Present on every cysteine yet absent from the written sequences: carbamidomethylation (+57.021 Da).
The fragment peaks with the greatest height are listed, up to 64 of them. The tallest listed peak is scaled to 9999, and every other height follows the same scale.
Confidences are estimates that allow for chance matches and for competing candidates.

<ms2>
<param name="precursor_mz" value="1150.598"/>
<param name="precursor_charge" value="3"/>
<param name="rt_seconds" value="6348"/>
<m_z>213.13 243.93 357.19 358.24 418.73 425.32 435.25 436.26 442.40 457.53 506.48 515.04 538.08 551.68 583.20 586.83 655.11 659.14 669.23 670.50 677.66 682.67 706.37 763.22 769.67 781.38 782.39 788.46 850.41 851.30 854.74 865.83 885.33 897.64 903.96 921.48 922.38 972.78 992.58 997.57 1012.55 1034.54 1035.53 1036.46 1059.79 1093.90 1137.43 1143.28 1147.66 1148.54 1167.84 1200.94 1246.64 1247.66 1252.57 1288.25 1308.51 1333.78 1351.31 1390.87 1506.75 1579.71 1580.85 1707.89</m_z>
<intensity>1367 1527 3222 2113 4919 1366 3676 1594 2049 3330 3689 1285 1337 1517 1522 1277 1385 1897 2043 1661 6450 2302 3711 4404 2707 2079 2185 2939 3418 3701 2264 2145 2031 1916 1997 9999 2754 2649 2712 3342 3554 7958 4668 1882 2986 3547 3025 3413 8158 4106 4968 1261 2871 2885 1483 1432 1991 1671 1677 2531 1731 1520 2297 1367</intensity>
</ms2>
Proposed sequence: IENILSEKPQVTQVYSDDGSVIIASSVAAPYR (prob. 0.99)
Molecular formula: C152H245N39O52; Calculated monoisotopic mass: 3448.7726 Da; Bond coverage: 11 of 31; Protein match: Paraoxonase (pon2, Q6NXA5); Location: 306-337; Order taken from the database: I1-N3, I4-S6, E7-Y15, S16-G19, S26-A29, P30-R32
Marked peaks: 357.19 b3, 435.25 y3, 670.50 b6, 763.22 y7, 781.38 b7-H2O, 782.39 b7-NH3, 850.41 y8, 854.74 y17^2, 921.48 y9, 922.38 y9 M+1, 1034.54 y10, 1035.53 y10 M+1, 1143.28 b21-H2O^2, 1147.66 y11, 1148.54 y11 M+1, 1246.64 y12, 1333.78 y13, 1390.87 y26^2 or y14, 1707.89 y17

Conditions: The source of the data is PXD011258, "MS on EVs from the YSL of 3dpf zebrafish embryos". Sample organism: Danio rerio. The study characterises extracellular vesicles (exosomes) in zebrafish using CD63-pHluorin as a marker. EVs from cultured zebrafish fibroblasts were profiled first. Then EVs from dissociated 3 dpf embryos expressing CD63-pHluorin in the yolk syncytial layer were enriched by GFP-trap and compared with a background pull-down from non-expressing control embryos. Sample details: material: extracellular vesicles. Proteolysis was carried out with trypsin. These are HCD spectra acquired on LTQ Orbitrap. Fragment masses are of low resolution, good to about 0.5 m/z.